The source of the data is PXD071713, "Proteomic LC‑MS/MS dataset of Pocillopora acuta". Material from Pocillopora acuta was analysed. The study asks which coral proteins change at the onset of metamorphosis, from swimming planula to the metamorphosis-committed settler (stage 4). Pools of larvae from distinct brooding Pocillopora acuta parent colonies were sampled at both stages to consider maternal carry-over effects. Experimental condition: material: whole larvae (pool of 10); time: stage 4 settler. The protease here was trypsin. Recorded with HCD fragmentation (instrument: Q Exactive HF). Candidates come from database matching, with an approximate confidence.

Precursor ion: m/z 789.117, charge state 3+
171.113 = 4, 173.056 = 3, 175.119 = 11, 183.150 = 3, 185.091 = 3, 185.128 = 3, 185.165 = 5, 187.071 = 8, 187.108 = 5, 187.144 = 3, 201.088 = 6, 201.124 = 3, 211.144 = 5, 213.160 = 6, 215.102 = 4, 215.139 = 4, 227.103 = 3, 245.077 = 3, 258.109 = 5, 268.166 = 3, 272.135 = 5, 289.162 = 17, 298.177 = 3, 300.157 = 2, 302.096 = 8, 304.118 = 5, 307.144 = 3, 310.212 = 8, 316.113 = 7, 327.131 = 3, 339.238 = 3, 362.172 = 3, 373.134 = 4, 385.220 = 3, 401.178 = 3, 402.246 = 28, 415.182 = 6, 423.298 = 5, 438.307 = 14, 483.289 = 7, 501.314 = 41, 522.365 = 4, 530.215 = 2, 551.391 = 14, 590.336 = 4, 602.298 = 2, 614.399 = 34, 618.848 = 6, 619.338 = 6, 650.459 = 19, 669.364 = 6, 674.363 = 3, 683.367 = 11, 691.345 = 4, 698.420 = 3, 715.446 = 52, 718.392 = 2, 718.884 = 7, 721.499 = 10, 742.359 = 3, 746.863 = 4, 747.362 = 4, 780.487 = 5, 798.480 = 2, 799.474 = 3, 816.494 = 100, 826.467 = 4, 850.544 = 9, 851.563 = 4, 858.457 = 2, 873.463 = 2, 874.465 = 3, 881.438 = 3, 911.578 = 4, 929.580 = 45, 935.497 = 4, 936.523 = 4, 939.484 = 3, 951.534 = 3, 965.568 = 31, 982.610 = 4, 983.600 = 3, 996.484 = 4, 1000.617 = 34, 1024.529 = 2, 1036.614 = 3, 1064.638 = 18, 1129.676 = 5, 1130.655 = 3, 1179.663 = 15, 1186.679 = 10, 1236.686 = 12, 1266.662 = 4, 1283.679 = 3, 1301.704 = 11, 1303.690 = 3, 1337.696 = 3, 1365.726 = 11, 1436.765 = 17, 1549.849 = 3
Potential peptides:
* KPLVIVAEDVDGEALTTLVLNR	0.99
Elemental formula: C105H181N27O34
Calculated monoisotopic mass: 2364.3264 Da
Matched intensity: 84%
Backbone bonds with an ion: 19 of 21
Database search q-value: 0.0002
Measured neutral mass: 2364.329 Da
Order not fixed by the main ion series: K1-L3
Peak assignments: internal VA 171.11; internal DG 173.06; y1 175.12; internal AL 185.13; internal LV-CO 185.17; internal GE 187.07; internal DV-CO 187.11; internal LT-CO 187.14; internal AE 201.09; b4-NH3(2+) 211.14; internal LV 213.16; internal DV 215.10; internal LT 215.14; internal ED 245.08; internal GEA 258.11; y2-NH3 272.14; y2 289.16; internal VAE 300.16; internal DGE 302.10; internal PLV 310.21; internal AED 316.11; b3 339.24; internal DGEA 373.13; y3-NH3 385.22; y3 402.25; internal VAED 415.18; internal PLVI 423.30; b4 438.31; b9(2+) 483.29; y4 501.31; internal PLVIV 522.37; b5 551.39; b11(2+) 590.34; y5 614.40; b12(2+) 618.85; b6 650.46; b13-H2O(2+) 674.36; b13(2+) 683.37; y6-NH3 698.42; y6 715.45; b14(2+) 718.88; b7 721.50; y7-H2O 798.48; y7-NH3 799.47; y7 816.49; b8 850.54; y8 929.58; b9 965.57; y9-H2O 982.61; y9 1000.62; b10 1064.64; b11 1179.66; y11 1186.68; b12 1236.69; y12 1301.70; b13 1365.73; b14 1436.77; b15 1549.85